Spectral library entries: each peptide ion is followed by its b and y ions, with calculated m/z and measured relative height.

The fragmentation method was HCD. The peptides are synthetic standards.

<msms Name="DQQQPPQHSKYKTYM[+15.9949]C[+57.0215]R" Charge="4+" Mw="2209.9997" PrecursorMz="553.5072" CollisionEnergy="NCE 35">
<x>175.119 244.093 323.128 335.150 372.151 373.652 437.699 463.885 482.185 500.210 506.571 519.231 538.922 571.273 583.278 626.794 695.324 746.296 759.353 807.879 856.406 874.391 1037.454</x>
<int>30 440 20 20 130 10 50 30 40 30 10 50 270 999 20 70 80 100 30 140 200 20 20</int>
<ann>"y1" "b2" "y4 2+" "y2" "b3" "y5 2+" "y6 2+" "y10 3+" "y3" "b4" "y11 3+" "y7 2+" "y12 3+" "y13 3+" "y8 2+" "y9 2+" "y10 2+" "y5" "y11 2+" "y12 2+" "y13 2+" "y6" "y7"</ann>
</msms>

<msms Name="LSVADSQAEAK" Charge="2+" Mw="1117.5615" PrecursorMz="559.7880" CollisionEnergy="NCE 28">
<x>147.113 201.123 218.150 300.192 347.193 371.229 418.230 459.730 486.256 503.246 546.288 633.320 748.347 819.384 918.453 1005.485</x>
<int>30 310 80 90 40 50 60 180 20 30 40 200 549 999 480 320</int>
<ann>"y1" "b2" "y2" "b3" "y3" "b4" "y4" "y9 2+" "b5" "y10 2+" "y5" "y6" "y7" "y8" "y9" "y10"</ann>
</msms>

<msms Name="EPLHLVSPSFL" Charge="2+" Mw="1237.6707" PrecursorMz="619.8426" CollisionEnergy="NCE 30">
<x>132.102 227.103 279.170 340.187 366.202 437.245 463.255 477.246 480.761 550.287 554.295 590.330 689.398 776.430 960.515 1107.583</x>
<int>450 60 999 30 50 70 460 120 20 220 30 220 500 480 519 170</int>
<ann>"y1" "b2" "y2" "b3" "y3" "b8 2+" "y4" "b4" "b9 2+" "y5" "b10 2+" "b5" "b6" "b7" "b9" "b10"</ann>
</msms>